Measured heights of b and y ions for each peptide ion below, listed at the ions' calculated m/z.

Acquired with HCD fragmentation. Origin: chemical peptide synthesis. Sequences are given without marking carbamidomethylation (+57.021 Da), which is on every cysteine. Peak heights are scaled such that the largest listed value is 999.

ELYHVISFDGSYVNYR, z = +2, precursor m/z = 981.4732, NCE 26
175.119 70 <y1>, 452.225 100 <y3>
543.256 579 <b4>, 551.294 30 <y4>
642.325 959 <b5>, 714.357 30 <y5>
755.409 490 <b6>, 778.878 509 <y13²⁺>
842.441 110 <b7>, 858.410 420 <y7>
860.410 200 <y14²⁺>, 1104.536 140 <b9>
1120.506 220 <y9>, 1207.538 859 <y10>
1320.622 999 <y11>, 1419.690 300 <y12>
1556.749 40 <y13>

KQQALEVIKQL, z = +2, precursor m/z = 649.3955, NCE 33
132.102 100 <y1>, 257.161 500 <b2>
260.160 832 <y2>, 349.695 67 <b6²⁺>
385.219 200 <b3>, 388.255 999 <y3>
399.229 33 <b7²⁺>, 456.257 166 <b4>
501.340 200 <y4>, 519.819 67 <b9²⁺>
569.341 333 <b5>, 583.848 500 <b10²⁺>
600.408 100 <y5>, 698.383 500 <b6>
729.451 67 <y6>, 797.452 932 <b7>
842.535 33 <y7>, 910.536 932 <b8>
913.572 67 <y8>, 1038.631 300 <b9>
1041.630 67 <y9>

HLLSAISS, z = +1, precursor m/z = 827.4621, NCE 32
193.082 20 <y2>, 251.150 999 <b2>
364.234 340 <b3>, 451.266 160 <b4>
522.303 569 <b5>, 577.319 20 <y6>
635.388 370 <b6>, 722.420 90 <b7>

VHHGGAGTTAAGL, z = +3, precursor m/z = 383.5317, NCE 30
132.102 999 <y1>, 189.123 877 <y2>
237.135 231 <b2>, 260.160 49 <y3>
308.651 110 <b7²⁺>, 359.175 183 <b8²⁺>
374.194 122 <b3>, 409.699 280 <b9²⁺>
431.215 97 <b4>, 445.217 244 <b10²⁺>
559.274 110 <b6>, 616.295 134 <b7>
717.343 110 <b8>, 818.390 110 <b9>
889.427 85 <b10>

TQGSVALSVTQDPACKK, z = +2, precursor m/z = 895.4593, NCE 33
147.113 41 <y1>, 230.114 268 <b2>
275.208 51 <y2>, 287.135 103 <b3>
374.167 51 <b4>, 435.238 103 <y3>
473.235 41 <b5>, 544.273 41 <b6>
603.328 999 <y5>, 718.355 103 <y6>
780.906 41 <y15²⁺>, 846.414 41 <y7>
947.461 402 <y8>, 1046.530 155 <y9>
1133.562 494 <y10>, 1246.646 350 <y11>
1317.683 330 <y12>, 1416.752 51 <y13>
1560.805 103 <y15>

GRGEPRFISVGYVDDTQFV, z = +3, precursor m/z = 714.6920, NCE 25
118.086 30 <y1>, 265.155 330 <y2>
393.213 10 <y3>, 400.194 20 <b4>
457.254 20 <b8²⁺>, 500.770 20 <b9²⁺>
550.304 50 <b10²⁺>, 578.815 50 <b11²⁺>
660.346 230 <b12²⁺>, 709.881 290 <b13²⁺>
767.394 160 <b14²⁺>, 824.908 290 <b15²⁺>
875.431 170 <b16²⁺>, 939.461 999 <b17²⁺>
1012.995 70 <b18²⁺>